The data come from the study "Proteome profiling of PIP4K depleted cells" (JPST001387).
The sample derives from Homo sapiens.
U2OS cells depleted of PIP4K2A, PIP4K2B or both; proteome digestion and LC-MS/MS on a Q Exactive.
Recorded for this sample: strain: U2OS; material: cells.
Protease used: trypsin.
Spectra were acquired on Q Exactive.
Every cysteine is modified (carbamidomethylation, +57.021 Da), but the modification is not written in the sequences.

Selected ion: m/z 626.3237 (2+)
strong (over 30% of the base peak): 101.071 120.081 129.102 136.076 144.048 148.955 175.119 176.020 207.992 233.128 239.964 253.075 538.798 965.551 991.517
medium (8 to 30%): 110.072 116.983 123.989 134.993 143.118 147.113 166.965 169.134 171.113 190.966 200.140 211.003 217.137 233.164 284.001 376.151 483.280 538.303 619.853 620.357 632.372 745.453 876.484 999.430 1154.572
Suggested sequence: PYDMLESIRK
Est. probability: 95%
Precursor mass error: -0.0 ppm | Backbone bonds with an ion: 6 of 9 | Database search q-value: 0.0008 | Residues whose order the peaks leave open: E6-R9
Assignments: Imm-Y = 136.076, y1-H2O = 129.102, a2 = 233.128, y8 = 991.517, b3 = 376.151, y5 = 632.372, y6 = 745.453, y7 = 876.484, y9 = 1154.572, y1 = 147.113